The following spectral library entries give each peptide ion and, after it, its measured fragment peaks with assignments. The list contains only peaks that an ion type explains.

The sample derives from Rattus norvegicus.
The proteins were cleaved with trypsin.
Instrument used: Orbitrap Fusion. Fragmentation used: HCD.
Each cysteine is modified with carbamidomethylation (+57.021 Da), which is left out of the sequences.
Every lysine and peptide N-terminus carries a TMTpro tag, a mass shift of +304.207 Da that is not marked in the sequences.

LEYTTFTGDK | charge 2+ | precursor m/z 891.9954
• 305.214	58 = cleaved tag
• 451.320	100 = y1
• 566.346	16 = y2
• 623.368	35 = y3
• 710.400	51 = b3
• 811.448	48 = b4
• 871.495	32 = y5
• 882.988	6 = precursor-H2O²⁺
• 883.482	15 = precursor-NH3²⁺
• 912.495	60 = b5
• 972.542	14 = y6
• 1055.577	6 = y7-H2O
• 1073.591	5 = y7
• 1332.677	9 = b9
• 1333.691	10 = b9 13C
Chance of being right: 98%

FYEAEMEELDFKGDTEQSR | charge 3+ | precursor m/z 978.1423
• 120.081	10 = F immonium
• 136.076	8 = Y immonium
• 175.119	36 = y1
• 259.092	6 = EE internal
• 262.151	11 = y2
• 305.214	50 = cleaved tag
• 390.210	27 = y3
• 424.288	28 = a1
• 452.283	62 = b1
• 519.252	9 = y4
• 587.351	6 = a2
• 615.347	15 = b2
• 620.299	100 = y5
• 686.363	39 = y9²⁺
• 716.394	7 = a3
• 735.327	10 = y6
• 744.388	33 = b3
• 792.348	21 = y7
• 800.418	7 = y11²⁺
• 800.919	9 = y11²⁺ 13C
• 815.425	24 = b4
• 864.940	6 = y12²⁺
• 865.443	8 = y12²⁺ 13C
• 944.468	39 = b5
• 1075.507	9 = b6
• 1095.020	8 = y16²⁺
• 1204.551	7 = b7
• 1333.596	10 = b8
• 1371.719	12 = y9
• 1486.743	6 = y10
• 1561.699	7 = b10
Chance of being right: 99%